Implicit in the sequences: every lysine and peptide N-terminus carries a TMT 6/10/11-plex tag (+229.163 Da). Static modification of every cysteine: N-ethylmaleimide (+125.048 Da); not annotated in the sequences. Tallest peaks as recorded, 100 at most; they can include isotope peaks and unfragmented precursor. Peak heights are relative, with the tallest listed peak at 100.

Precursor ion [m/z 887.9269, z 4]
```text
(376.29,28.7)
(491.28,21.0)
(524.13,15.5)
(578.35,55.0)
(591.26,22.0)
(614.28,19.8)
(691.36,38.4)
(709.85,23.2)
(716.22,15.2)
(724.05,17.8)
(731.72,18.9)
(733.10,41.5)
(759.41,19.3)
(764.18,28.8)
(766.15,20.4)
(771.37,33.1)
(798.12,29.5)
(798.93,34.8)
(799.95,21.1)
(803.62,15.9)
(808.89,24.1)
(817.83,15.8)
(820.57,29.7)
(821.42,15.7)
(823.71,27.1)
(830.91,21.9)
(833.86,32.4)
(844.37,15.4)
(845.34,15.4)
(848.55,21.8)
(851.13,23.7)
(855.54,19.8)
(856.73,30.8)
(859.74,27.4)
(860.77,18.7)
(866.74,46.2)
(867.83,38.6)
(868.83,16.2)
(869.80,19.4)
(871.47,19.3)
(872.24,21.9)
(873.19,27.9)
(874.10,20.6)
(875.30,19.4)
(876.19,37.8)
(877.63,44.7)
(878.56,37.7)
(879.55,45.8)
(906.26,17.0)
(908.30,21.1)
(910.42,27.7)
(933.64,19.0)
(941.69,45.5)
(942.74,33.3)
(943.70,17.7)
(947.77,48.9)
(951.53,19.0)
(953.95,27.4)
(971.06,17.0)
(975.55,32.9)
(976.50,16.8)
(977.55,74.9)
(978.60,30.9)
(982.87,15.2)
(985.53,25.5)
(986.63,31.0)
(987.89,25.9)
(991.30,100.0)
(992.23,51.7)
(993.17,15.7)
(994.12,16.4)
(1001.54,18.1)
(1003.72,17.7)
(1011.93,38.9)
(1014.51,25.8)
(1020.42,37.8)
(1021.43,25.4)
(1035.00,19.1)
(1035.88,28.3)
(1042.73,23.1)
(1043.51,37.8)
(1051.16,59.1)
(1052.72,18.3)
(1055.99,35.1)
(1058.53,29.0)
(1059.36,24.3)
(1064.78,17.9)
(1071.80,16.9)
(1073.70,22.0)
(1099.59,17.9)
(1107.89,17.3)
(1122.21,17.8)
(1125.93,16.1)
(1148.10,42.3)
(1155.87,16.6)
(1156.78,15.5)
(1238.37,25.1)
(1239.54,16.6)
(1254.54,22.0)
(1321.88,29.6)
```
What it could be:
1. ETMCSSM(ox)NPIMAQCFDKSELSDK, leaning
2. ETM(ox)CSSMNPIMAQCFDKSELSDK, doubtful
3. ETMCSSMNPIM(ox)AQCFDKSELSDK, doubtful
These differ only in where the modification sits.
Species: Mus musculus
Ions assigned (top candidate): {"376.29": "y1", "491.28": "y2", "578.35": "y3", "591.26": "b3", "691.36": "y4", "820.57": "y5", "821.42": "y5 M+1", "833.86": "b12^2+", "906.26": "b5", "977.55": "y12^2+", "1011.93": "b14^2+", "1043.51": "y13^2+", "1099.59": "y14^2+", "1148.10": "y15^2+", "1254.54": "b8", "1321.88": "b17^2+"}

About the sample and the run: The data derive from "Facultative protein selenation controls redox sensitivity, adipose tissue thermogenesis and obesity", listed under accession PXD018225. Species of origin: Mus musculus. Proteins were digested with trypsin. Instrument used: LTQ Orbitrap Velos. Fragmentation used: CID. Low-resolution MS/MS; allow 0.5 m/z on fragment masses.